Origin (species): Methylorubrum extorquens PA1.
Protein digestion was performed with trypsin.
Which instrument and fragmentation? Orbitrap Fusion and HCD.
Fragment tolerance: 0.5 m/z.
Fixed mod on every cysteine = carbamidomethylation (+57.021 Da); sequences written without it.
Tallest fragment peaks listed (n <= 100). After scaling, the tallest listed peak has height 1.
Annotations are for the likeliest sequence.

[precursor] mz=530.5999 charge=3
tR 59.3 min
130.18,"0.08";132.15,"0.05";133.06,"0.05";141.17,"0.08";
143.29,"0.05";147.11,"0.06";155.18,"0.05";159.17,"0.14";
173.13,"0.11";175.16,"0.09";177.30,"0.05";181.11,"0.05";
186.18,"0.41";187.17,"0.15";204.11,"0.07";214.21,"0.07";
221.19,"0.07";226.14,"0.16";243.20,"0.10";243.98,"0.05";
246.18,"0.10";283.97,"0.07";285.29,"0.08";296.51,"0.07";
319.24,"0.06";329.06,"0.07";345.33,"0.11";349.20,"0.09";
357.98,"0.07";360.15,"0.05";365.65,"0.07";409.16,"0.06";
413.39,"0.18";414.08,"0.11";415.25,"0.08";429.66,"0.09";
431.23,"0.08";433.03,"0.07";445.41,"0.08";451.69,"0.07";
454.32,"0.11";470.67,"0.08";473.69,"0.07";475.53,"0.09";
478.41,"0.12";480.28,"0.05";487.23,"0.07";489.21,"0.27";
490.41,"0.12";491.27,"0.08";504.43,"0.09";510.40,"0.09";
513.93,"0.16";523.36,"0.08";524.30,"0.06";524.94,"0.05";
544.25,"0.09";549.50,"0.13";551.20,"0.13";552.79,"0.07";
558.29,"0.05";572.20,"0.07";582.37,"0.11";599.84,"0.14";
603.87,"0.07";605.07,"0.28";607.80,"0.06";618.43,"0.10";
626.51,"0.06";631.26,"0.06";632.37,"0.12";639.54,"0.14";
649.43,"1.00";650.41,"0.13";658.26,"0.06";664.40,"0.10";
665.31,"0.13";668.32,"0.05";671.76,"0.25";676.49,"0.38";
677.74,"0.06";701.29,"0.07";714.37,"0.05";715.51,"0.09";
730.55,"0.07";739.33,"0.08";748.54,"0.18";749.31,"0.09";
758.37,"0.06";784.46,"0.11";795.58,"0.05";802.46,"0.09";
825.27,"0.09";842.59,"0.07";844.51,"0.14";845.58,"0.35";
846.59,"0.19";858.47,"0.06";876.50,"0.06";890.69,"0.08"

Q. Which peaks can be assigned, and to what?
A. y1 at 175.16; y3 at 345.33; y5 at 489.21; y6 at 649.43; y7 at 748.54; y8 at 876.50; b2 at 173.13; b5 at 487.23; b7 at 714.37; b8 at 842.59; b10^2 at 551.20; b3-H2O at 226.14; b6-H2O at 582.37; immonium W at 159.17; y6 13C at 650.41

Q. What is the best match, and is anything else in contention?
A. ATAWGLNQVCGSGLR
Confidence in the match: 99%

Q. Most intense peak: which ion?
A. That's y6 at m/z 649.43, in other words the last 6 residues (CGSGLR), charge 1+.

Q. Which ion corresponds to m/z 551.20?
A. Identity of m/z 551.20: b10^2 - the first 10 residues (ATAWGLNQVC), charge 2+.